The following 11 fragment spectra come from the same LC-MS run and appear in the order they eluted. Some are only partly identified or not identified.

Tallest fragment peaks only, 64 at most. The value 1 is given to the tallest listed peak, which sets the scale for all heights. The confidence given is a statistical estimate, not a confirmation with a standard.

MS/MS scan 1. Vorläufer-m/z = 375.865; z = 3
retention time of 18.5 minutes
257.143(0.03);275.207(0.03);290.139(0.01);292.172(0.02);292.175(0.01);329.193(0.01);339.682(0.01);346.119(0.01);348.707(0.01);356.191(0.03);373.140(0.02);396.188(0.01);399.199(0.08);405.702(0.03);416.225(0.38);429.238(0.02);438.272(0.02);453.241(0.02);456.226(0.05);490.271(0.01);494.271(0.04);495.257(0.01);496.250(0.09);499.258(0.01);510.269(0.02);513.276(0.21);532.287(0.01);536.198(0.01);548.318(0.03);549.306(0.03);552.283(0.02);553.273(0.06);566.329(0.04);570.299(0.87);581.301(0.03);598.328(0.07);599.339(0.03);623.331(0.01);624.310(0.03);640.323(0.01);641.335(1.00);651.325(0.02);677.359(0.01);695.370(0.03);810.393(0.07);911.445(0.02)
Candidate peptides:
- TLTN[+0.9840]EQYKK (confidence 0.90)
Intensity explained: 10%
Backbone bonds with an ion: 6 of 8
Ion assignments:
275.21,y2
405.70,y6(2+)
438.27,y3
456.23,y7(2+)
548.32,y4-18
549.31,y4-17
566.33,y4
677.36,y5-18
695.37,y5
810.39,y6
911.45,y7

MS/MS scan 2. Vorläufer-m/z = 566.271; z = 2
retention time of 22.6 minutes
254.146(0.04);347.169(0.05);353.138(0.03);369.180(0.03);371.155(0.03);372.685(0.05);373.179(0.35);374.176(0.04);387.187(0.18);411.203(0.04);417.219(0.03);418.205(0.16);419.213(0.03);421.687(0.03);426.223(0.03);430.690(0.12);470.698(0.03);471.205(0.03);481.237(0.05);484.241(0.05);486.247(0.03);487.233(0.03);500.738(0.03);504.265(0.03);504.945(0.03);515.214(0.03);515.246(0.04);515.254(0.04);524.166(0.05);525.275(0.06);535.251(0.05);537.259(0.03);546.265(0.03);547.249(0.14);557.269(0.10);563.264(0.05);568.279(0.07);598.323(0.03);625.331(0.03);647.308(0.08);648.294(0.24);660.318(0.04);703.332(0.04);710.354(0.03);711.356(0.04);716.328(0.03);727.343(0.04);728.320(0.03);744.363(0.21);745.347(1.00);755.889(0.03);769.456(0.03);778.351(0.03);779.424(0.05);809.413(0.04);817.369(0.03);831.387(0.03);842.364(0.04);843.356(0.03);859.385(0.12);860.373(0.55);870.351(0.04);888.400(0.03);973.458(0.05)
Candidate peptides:
- GTIDPTEAN[+0.9840]GR (confidence 0.90)
Intensity explained: 63%
Backbone bonds with an ion: 7 of 10
Ion assignments:
254.15,b3-18
347.17,y3
369.18,b4-18
373.18,y7(2+)
387.19,b4
418.21,y4
421.69,y8-18(2+)
430.69,y8(2+)
484.24,b5
487.23,y9(2+)
547.25,y5
557.27,precursor-18(2+)
648.29,y6
727.34,y7-18
728.32,y7-17
745.35,y7
842.36,y8-18
843.36,y8-17
860.37,y8
973.46,y9

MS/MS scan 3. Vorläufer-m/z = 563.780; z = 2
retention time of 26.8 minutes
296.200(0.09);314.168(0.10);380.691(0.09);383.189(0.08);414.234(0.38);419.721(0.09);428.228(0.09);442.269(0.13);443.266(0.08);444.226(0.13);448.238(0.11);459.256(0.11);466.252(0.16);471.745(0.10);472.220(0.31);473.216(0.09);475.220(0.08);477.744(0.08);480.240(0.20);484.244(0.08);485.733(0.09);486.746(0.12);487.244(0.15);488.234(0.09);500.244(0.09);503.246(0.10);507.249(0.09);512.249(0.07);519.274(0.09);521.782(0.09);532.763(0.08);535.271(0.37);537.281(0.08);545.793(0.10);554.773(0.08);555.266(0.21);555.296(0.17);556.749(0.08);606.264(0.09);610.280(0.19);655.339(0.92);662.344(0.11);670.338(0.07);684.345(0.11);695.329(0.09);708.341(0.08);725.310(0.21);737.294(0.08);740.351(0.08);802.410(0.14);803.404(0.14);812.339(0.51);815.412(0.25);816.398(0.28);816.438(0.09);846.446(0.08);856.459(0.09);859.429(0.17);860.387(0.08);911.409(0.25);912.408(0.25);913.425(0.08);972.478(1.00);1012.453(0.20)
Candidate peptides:
- LTVSDEYNGK selected as M+1 (confidence 0.90)
Intensity explained: 16%
Backbone bonds with an ion: 5 of 9
Organism: Phocaeicola dorei
Ion assignments:
610.28,y5
725.31,y6
812.34,y7
911.41,y8
912.41,y8 iso1
1012.45,y9

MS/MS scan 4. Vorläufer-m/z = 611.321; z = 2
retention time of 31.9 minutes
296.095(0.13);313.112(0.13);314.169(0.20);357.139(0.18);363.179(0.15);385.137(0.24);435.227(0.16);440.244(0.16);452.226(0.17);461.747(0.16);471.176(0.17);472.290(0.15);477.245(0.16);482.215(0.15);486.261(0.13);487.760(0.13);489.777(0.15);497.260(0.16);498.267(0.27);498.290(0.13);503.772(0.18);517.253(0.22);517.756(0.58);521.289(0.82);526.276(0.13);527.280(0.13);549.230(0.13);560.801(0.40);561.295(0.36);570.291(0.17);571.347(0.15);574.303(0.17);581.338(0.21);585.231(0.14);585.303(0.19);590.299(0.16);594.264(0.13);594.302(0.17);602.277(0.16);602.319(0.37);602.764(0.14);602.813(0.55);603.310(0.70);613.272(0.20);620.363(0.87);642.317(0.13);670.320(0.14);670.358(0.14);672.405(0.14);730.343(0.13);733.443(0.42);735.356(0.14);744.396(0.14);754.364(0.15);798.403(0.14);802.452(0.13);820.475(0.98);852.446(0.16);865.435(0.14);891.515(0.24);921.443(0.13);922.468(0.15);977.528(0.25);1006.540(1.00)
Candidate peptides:
- TNN[+0.9840]ASLVSSSIK (confidence 0.95)
Intensity explained: 46%
Backbone bonds with an ion: 7 of 11
Ion assignments:
313.11,b3-18
385.14,b4-17
471.18,b5-18
503.77,y10(2+)
521.29,y5
560.80,y11(2+)
602.28,b6
602.32,precursor-18(2+)
602.81,precursor-17(2+)
603.31,precursor-17(2+) iso1
620.36,y6
733.44,y7
820.48,y8
891.52,y9
1006.54,y10

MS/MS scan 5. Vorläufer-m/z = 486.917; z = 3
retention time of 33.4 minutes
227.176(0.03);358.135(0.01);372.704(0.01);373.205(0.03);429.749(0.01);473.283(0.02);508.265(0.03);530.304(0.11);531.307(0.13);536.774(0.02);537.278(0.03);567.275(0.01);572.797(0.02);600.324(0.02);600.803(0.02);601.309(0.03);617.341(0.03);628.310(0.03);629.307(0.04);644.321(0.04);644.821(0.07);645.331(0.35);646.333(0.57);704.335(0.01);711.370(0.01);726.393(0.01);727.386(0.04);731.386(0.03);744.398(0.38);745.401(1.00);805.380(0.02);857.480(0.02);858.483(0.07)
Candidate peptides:
- GISGAGPITHFDASK selected as M+1 (confidence 0.90)
Intensity explained: 9%
Backbone bonds with an ion: 7 of 14
Organism: Phocaeicola dorei
Ion assignments:
508.27,y9(2+)
536.77,y10(2+)
537.28,y10(2+) iso1
567.28,y5
600.80,y12(2+)
601.31,y12(2+) iso1
644.32,y13(2+)
644.82,y13(2+) iso1
704.34,y6
805.38,y7

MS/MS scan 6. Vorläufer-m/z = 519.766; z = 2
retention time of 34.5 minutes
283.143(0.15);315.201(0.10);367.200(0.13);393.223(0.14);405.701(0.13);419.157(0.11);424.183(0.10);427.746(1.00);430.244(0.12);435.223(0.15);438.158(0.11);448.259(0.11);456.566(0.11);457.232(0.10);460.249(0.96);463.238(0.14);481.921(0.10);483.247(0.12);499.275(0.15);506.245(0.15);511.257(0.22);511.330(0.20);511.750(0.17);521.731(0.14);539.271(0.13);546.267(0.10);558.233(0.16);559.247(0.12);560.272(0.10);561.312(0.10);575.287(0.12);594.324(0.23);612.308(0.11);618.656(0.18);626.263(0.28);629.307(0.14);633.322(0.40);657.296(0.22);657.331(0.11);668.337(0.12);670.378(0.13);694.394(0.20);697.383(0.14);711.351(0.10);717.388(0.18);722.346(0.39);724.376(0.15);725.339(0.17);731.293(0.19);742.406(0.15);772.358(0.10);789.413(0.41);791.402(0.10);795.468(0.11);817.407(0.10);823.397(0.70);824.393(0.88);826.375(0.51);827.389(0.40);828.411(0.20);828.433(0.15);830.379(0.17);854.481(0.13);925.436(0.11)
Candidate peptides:
- TITFDPTSR selected as M+1 (confidence 0.99)
Intensity explained: 24%
Backbone bonds with an ion: 4 of 8
Ion assignments:
460.25,y4
560.27,b5-18
575.29,y5
657.33,b6-18
722.35,y6
823.40,y7
824.39,y7 iso1

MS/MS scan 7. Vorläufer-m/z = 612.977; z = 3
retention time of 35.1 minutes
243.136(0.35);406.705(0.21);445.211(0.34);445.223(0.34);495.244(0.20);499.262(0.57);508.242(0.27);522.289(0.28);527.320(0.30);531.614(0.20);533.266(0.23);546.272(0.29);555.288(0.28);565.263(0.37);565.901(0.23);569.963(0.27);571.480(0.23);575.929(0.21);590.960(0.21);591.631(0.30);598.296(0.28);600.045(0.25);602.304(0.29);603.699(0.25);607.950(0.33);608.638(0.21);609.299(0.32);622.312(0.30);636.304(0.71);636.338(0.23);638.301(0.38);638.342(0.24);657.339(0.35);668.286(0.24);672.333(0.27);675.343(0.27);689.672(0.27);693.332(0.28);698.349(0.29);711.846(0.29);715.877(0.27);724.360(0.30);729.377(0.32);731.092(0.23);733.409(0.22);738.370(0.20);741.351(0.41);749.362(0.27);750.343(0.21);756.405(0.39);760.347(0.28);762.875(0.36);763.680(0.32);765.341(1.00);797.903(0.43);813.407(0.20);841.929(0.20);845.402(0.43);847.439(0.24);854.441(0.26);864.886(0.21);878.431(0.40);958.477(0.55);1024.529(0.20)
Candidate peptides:
- KEGVLSDTQLEAGMTEK selected as M+1 (confidence 0.99)
Intensity explained: 27%
Backbone bonds with an ion: 9 of 16
Ion assignments:
406.71,b8-18(2+)
508.24,y4
527.32,b5
565.26,y5
636.30,y6
636.34,b12(2+)
711.85,y13(2+)
729.38,b7
765.34,y7
813.41,b8-17
845.40,b16(2+)
878.43,y8
958.48,b9

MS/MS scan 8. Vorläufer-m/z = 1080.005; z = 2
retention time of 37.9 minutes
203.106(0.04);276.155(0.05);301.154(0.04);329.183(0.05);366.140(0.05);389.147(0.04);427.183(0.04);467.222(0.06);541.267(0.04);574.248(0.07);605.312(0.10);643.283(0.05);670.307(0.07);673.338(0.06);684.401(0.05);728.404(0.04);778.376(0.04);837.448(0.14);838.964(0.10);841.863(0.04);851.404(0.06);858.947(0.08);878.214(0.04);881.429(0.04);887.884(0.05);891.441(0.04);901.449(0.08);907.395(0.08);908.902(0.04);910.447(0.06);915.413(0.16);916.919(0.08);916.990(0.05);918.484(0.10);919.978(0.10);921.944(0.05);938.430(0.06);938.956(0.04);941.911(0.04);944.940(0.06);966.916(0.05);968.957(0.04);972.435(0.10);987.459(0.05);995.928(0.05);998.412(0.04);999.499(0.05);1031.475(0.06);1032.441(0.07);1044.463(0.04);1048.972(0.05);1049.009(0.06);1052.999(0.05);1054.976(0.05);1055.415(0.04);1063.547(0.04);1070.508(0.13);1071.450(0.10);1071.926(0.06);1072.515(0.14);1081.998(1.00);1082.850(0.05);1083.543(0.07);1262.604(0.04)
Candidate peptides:
- TINPDEIM[+15.9949]TTNSGYTLDEK selected as M+1 (confidence 0.75)
- another sequence or form (confidence 0.25)
Ion assignments:
276.16,y2
329.18,b3
541.27,b5
605.31,y5
670.31,b6
915.41,y16(2+)
972.44,y17(2+)
1031.48,b9

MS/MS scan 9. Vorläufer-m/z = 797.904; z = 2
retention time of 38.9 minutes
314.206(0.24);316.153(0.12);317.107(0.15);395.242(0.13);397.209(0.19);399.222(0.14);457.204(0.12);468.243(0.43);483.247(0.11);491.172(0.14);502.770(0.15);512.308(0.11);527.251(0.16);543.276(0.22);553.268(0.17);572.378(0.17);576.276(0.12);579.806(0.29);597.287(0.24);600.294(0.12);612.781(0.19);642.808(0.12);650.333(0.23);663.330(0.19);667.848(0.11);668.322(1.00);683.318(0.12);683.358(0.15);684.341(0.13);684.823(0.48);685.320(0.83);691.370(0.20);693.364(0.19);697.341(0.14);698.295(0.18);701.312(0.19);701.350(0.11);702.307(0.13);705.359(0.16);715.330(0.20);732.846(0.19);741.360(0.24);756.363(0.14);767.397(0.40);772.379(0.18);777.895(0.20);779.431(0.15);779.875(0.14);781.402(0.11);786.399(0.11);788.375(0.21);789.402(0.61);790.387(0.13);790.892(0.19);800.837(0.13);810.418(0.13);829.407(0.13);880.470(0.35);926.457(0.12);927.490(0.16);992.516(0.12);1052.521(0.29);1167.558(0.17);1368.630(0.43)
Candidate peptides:
- IISNN[+0.9840]GDLVAEAYSK (confidence 0.98)
Intensity explained: 47%
Backbone bonds with an ion: 12 of 14
Ion assignments:
314.21,b3
317.11,internal SNN[+0.9840]
397.21,y3
399.22,internal DLVA
468.24,y4
543.28,b5
597.29,y5
600.29,b6
668.32,y6
684.82,y13(2+)
698.30,b7-17
715.33,b7
732.85,y14-17(2+)
741.36,y14(2+)
767.40,y7
789.40,precursor-17(2+)
880.47,y8
927.49,b9
1052.52,y10
1167.56,y11
1368.63,y13

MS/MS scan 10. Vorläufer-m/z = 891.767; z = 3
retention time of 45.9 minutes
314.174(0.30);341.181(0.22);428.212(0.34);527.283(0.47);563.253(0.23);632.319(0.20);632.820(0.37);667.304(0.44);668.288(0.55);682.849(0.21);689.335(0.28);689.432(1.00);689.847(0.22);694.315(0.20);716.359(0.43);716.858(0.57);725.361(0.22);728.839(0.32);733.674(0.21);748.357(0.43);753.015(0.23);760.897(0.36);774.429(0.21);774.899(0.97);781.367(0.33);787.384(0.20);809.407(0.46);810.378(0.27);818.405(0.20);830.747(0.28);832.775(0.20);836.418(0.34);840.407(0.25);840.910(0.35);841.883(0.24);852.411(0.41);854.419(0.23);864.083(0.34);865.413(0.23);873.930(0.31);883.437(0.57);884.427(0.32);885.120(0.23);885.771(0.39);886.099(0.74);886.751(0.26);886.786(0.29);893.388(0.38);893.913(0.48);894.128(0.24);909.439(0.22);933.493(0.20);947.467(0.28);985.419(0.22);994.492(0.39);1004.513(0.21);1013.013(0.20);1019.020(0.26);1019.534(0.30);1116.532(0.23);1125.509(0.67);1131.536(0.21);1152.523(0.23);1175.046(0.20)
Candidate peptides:
- GATIHVETGQPATWVSEGAISDFN[+0.9840]GK (confidence 0.65)
- another sequence or form (confidence 0.35)
Ion assignments:
563.25,y11(2+)
632.32,b13(2+)
668.29,y6
716.36,b14-18(2+)
716.86,b14-17(2+)
725.36,b14(2+)
774.90,b15(2+)
781.37,y7
809.41,b8
818.41,b16(2+)
840.41,y16(2+)
840.91,y16(2+) iso1
852.41,y8
873.93,b17-18(2+)
885.77,precursor-18(3+)
886.10,precursor-17(3+)
909.44,y9
994.49,b10
1125.51,y11

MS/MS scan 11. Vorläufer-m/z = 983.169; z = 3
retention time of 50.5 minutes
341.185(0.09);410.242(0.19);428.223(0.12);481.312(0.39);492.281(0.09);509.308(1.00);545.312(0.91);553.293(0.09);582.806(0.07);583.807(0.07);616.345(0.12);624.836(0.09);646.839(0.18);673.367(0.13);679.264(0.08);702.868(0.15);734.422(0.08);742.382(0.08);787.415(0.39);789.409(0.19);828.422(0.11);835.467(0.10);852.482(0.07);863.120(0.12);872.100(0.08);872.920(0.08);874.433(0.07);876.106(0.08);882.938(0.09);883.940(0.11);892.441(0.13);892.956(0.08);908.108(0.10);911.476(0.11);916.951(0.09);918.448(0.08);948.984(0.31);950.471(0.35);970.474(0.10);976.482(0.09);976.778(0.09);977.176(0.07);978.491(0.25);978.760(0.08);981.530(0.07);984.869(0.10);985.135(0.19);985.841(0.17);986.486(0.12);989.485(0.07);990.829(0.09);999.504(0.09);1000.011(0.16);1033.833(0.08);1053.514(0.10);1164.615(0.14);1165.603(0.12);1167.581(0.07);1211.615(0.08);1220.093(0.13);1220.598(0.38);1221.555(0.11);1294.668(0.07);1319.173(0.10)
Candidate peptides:
- VVNPVPQTTFTGEN[+0.9840]GLQLTYNGAPMLGK (confidence 0.80)
- another sequence or form (confidence 0.20)
Ion assignments:
410.24,b4
481.31,a5
492.28,b5-17
509.31,b5
545.31,y5
582.81,y11(2+)
616.35,y6
646.84,y12(2+)
673.37,y7
734.42,b7
787.42,y8
789.41,y15(2+)
835.47,b8
950.47,y9
977.18,precursor-18(3+)
1164.62,y11
1220.09,y23(2+)
1220.60,y23(2+) iso1

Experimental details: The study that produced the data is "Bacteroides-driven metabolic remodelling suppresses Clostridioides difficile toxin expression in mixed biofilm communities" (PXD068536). Species sampled: Phocaeicola dorei CL02T00C15. Sample details: strain: CL02T00C15; medium: SAB+ broth. Protein cleavage by trypsin. Measured on timsTOF Pro.